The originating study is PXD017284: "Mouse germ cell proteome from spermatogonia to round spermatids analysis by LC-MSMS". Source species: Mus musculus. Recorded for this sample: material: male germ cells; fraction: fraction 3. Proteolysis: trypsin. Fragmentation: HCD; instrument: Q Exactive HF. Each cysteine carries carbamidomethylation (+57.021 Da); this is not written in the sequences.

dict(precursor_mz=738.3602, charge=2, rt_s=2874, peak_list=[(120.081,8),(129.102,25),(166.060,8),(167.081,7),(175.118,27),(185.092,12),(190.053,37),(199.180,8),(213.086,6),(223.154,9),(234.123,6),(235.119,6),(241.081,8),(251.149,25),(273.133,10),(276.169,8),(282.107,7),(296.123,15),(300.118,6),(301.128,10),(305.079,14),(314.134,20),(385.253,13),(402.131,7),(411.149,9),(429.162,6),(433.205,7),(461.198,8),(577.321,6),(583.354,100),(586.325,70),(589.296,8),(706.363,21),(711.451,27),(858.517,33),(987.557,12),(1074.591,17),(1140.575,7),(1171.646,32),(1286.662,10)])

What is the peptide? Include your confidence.
(ac)-M(ox)DPSEFKPTPLR (confidence 0.99)

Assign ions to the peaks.
120.081 [immonium F], 167.081 [int(PS-H2O)], 175.118 [y1], 185.092 [int(PS)], 190.053 [b1], 213.086 [int(DP)], 241.081 [b2-CH4SO], 276.169 [int(FK)], 282.107 [int(DPS-H2O)], 296.123 [int(PSE-H2O)], 300.118 [int(DPS)], 305.079 [b2], 314.134 [int(PSE)], 385.253 [y3], 402.131 [b3], 429.162 [int(DPSE)], 461.198 [int(PSEF)], 577.321 [y10-H2O^2], 583.354 [y5], 586.325 [y10^2], 589.296 [int(PSEFK)], 706.363 [parent-CH4SO^2], 711.451 [y6], 858.517 [y7], 987.557 [y8], 1074.591 [y9], 1171.646 [y10], 1286.662 [y11]